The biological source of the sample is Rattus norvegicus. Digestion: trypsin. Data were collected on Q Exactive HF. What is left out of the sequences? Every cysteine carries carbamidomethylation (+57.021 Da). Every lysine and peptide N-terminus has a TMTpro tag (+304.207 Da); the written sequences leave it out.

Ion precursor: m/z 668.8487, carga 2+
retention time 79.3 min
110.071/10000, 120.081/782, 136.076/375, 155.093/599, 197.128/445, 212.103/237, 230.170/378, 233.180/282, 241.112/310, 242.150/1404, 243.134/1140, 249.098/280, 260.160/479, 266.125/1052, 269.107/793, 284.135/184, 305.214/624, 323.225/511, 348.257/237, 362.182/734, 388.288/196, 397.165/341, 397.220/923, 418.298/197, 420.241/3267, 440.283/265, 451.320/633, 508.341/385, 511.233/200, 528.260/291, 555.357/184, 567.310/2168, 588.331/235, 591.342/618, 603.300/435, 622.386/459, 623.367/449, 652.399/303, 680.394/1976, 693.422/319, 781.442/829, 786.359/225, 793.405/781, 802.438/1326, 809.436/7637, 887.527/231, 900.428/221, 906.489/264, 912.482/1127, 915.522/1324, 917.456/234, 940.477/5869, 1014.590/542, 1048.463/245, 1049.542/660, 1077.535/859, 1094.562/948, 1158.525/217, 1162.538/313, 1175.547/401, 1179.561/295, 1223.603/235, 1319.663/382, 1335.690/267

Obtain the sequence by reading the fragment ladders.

Neutral precursor mass: 1335.683 Da, from m/z 668.8487 at charge 2+.

y series, C-terminal end first, starting from the mass of water plus a proton (19.018):
y2 260.160: +241.142 = possibly L/I + Q (order not shown)
y3 397.220: +137.060 = H
y4 528.260: +131.040 = M
y(n) 917.456: +389.196 = residues left unassigned
From the last y ion to the intact peptide (MH+): 419.23 = perhaps D, after taking off the terminal +304.21

From the N-terminus, the b series, with one proton (1.007) as its origin:
b1 420.241: +419.234 = perhaps D, after taking off the terminal +304.21
b2 567.310: +147.069 = F
b3 680.394: +113.084 = L/I
b4 809.436: +129.042 = E
b5 940.477: +131.041 = M
b6 1077.535: +137.058 = H
Final b -> MH+ less water: 241.14 = possibly L/I + Q (order not shown)

Reading, N- to C-terminus: (419.234 Da)FLEMH(241.142 Da) (unresolved stretches are given as masses). I and L are not distinguished.

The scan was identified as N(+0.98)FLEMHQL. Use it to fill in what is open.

- (+304.21)-N(+0.98): calculated 419.234, observed 419.234
- QL: calculated 241.143, observed 241.142
Whole peptide: calculated 1335.682 Da, measured 1335.683.

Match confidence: very strong
Identified fragments: 260.160 (y2); 397.220 (y3); 528.260 (y4); 917.456 (y7); 420.241 (b1); 567.310 (b2); 680.394 (b3); 809.436 (b4); 940.477 (b5); 1077.535 (b6); 603.300 (b7(2+)); 242.150 (y2-18); 243.134 (y2-17); 511.233 (y4-17); 900.428 (y7-17); 652.399 (a3); 781.442 (a4); 912.482 (a5); 1049.542 (a6); 241.112 (internal MH-28); 266.125 (internal HQ); 269.107 (internal MH); 397.165 (internal MHQ); 110.071 (H immonium); 120.081 (F immonium); 305.214 (whole tag)